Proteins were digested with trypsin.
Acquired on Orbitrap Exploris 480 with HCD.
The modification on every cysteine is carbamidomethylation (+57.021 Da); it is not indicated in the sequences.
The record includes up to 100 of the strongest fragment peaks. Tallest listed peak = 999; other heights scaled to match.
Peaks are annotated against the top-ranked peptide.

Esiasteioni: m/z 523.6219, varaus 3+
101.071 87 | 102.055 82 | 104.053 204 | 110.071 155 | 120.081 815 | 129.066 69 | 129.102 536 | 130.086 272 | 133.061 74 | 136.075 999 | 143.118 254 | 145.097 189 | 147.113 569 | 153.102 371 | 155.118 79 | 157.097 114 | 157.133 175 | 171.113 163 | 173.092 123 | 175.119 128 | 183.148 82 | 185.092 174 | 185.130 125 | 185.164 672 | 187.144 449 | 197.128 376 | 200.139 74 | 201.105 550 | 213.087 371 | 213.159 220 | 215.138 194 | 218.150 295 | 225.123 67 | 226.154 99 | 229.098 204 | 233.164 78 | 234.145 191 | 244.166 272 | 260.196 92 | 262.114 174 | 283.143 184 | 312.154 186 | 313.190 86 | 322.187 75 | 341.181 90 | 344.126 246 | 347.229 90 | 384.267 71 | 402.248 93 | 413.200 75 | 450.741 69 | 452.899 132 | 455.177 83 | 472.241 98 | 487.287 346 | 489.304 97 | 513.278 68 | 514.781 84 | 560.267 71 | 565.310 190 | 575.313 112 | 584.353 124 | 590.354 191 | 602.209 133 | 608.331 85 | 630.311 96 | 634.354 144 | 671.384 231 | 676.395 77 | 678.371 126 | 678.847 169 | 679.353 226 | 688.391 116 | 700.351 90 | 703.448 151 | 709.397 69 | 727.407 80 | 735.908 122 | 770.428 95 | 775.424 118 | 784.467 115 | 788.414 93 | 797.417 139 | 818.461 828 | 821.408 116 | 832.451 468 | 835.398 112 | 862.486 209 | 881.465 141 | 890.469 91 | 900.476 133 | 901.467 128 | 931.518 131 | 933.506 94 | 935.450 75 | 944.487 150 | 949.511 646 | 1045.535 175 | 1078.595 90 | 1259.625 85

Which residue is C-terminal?
The residue is lysine (K).

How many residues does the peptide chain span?
Number of residues: 13.

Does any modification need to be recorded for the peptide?
Nope.

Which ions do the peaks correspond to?
y1 +K 147.113, y4 +PKD 487.287, y5 +F 634.354, y6 +Y 797.417, y7 +F 944.487, y8 +T 1045.535, y10 +DV 1259.625, y10++ 630.311, y11++ +P 678.847, y11+++ 452.899, b2 +IV 213.159, y1-H2O 129.102, y1-NH3 130.086, a2 185.164, internal VPD 312.154, internal PKD 341.181, internal PDVT 413.200, internal PDVTF 560.267, imm F 120.081, imm Y 136.075, y11++ isotope 679.353

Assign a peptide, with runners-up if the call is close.
IVPDVTFYFPKDK
Confidence: fairly high, 90%